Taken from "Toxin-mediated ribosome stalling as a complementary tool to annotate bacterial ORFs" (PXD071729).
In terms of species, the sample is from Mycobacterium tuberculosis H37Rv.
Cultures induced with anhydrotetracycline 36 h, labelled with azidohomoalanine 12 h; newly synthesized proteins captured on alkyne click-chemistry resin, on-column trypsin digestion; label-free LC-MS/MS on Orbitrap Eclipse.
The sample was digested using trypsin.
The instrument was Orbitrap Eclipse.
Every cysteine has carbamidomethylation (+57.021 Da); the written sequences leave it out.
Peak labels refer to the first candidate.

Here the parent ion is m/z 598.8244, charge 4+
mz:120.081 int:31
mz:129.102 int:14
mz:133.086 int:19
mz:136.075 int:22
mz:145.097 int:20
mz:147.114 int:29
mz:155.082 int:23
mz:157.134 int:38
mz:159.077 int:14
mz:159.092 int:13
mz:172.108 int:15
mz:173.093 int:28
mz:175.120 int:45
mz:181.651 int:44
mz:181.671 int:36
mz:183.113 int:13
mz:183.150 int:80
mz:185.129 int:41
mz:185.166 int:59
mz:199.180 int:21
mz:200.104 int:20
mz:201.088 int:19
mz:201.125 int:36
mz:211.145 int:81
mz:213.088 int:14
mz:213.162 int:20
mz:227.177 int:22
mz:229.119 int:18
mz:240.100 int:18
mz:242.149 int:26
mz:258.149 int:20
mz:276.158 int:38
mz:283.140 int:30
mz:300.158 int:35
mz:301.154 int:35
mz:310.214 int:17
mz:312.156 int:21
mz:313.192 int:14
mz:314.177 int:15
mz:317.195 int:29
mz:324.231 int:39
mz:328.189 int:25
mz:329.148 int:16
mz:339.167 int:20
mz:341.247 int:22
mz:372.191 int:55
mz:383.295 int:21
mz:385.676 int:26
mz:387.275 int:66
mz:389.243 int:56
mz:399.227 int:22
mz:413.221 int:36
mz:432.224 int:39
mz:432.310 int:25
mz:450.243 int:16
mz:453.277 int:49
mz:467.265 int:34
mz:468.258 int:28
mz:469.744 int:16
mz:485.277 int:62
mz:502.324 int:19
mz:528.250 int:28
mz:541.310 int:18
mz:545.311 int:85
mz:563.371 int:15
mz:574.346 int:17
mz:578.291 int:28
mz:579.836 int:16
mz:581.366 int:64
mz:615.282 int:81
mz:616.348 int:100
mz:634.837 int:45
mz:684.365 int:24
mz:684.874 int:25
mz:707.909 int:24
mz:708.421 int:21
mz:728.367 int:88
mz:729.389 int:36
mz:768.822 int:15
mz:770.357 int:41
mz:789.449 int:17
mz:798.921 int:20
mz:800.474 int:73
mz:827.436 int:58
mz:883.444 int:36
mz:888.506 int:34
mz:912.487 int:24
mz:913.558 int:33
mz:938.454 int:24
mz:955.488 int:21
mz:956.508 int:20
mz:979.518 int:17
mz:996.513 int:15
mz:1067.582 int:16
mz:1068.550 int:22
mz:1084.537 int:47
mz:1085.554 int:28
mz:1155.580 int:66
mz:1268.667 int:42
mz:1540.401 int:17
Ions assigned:
mz,ion
129.102,y1-H2O
145.097,a2
147.114,y1
155.082,b2-H2O
173.093,b2
258.149,y2-H2O
276.158,y2
283.140,b3-H2O
300.158,int(ADL)
301.154,b3
313.192,int(QAL)
328.189,int(DLV)
329.148,int(AEQ)
372.191,b4
399.227,int(ADLV)
413.221,y3
467.265,b5-H2O
468.258,b5-NH3
469.744,y8-NH3++
485.277,b5
528.250,y4
578.291,y10++
615.282,y5
634.837,y11++
684.365,y12++
708.421,b7-H2O
728.367,y6
827.436,y7
912.487,b9
938.454,y8-NH3
955.488,y8
1084.537,y9
1155.580,y10
1268.667,y11
Proposed peptide: ATQALLQADLVLAEQVISDHEK - high, 99%
Formula: C104H174N28O36 | Error: +1.6 ppm | Matched intensity: 37% | Bond coverage: 17 of 21 | Species: Mycobacterium tuberculosis | Measured neutral mass: 2391.268 Da | Order taken from the database: A1-T2, L6-D9